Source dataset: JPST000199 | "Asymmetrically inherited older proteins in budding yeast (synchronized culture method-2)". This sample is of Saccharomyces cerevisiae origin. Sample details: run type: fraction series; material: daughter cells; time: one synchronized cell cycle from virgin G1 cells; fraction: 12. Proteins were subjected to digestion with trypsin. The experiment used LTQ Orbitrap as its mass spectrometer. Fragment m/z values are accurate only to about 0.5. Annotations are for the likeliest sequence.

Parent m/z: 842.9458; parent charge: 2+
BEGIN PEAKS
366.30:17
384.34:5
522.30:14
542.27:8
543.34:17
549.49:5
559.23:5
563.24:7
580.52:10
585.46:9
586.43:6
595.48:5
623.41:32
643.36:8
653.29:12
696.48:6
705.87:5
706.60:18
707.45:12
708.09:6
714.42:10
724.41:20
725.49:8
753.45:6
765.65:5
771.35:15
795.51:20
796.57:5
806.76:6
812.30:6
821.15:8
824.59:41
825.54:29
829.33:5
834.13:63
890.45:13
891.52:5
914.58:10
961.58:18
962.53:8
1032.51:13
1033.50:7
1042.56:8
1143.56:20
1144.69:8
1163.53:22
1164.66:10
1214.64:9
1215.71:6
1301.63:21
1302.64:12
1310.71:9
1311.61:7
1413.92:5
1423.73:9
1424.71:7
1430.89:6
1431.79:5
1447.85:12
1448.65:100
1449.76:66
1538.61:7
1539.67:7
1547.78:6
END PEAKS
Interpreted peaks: 914.58 = y8, 1042.56 = y9 +Q, 1143.56 = y10 +T, 1214.64 = y11 +A, 1301.63 = y12 +S, 1448.65 = y13 +F, 1547.78 = y14 +V, 384.34 = b3 +HVF, 542.27 = b5 +SA, 643.36 = b6 +T, 771.35 = b7 +Q, 563.24 = y10-H2O²⁺, 753.45 = b7-H2O, 834.13 = prec-H2O²⁺, 1144.69 = y10+i, 1215.71 = y11+i, 1302.64 = y12+i, 1449.76 = y13+i
Leading candidate: HVFSATQLAAMFIDK[+6.0201]
Probability correct: 99%
Mods: a heavy SILAC label on K15; Theoretical neutral mass: 1683.8750 Da; Precursor error: +1.2 ppm; Matched intensity: 43%; Backbone bonds with an ion: 7 of 14; Protein match: Heat shock protein homolog SSE1 (SSE1, P32589); Position in protein: 111-125; Measured neutral mass: 1683.877 Da